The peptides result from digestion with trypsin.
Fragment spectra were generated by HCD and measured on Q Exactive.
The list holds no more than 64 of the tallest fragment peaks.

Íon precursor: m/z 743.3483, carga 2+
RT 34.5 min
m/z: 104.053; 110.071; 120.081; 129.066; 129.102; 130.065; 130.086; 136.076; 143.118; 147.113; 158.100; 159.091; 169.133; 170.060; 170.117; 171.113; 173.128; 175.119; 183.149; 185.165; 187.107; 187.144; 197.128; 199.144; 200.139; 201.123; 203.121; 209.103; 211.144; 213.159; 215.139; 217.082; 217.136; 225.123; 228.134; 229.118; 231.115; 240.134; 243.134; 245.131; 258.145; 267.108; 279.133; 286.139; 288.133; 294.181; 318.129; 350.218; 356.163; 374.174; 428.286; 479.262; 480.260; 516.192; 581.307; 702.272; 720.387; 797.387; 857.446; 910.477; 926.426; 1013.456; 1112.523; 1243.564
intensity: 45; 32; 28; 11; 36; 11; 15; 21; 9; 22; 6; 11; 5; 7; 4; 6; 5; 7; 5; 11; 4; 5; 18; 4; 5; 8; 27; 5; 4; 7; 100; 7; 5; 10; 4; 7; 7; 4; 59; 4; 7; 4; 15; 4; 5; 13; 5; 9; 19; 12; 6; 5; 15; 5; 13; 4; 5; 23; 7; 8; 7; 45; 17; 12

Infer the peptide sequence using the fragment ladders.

Precursor m/z 743.3483 at 2+ works out to 1484.682 Da neutral mass.

Start at 19.018 (water plus a proton) and follow the y series from the C-terminus:
y1 147.113: +128.095 = K
y2 294.181: +147.068 = F
y3 480.260: +186.079 = W
y4 581.307: +101.047 = T
y6 797.387: +216.080 = a mass that would fit D + T, or E + S
y7 926.426: +129.039 = E
y8 1013.456: +87.030 = S
y9 1112.523: +99.067 = V
y10 1243.564: +131.041 = M
Between the last y ion and the whole peptide (MH+): 242.13 = a mass that would fit E + L/I, or K + N

Starting from a proton (1.007), the b series reads from the N-terminus:
b2 243.134: +242.127 = a mass that would fit E + L/I, or K + N
b3 374.174: +131.040 = M

That gives <242.127>MVSE<216.080>TWFK; these steps do not settle the rest.

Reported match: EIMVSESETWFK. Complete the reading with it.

EI accounts for the 242.127 gap (calc. 242.127).
SE accounts for the 216.080 gap (calc. 216.075).
Total: 1484.686 Da calculated, 1484.682 Da from the precursor.

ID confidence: very high
Fragment assignments: 215.14 = a2; 243.13 = b2; 104.05 = imm. M; 1013.46 = y8; 129.10 = y1-H2O; 120.08 = imm. F; 203.12 = MV-CO internal; 797.39 = y6; 147.11 = y1; 356.16 = b3-H2O; 1112.52 = y9; 130.09 = y1-NH3; 480.26 = y3; 294.18 = y2; 581.31 = y4; 374.17 = b3; 1243.56 = y10; 159.09 = imm. W; 225.12 = b2-H2O; 926.43 = y7; 231.12 = MV internal; 217.08 = SE internal; 288.13 = TW internal; 217.14 = IM-CO internal; 318.13 = SET internal; 245.13 = IM internal; 187.11 = VS internal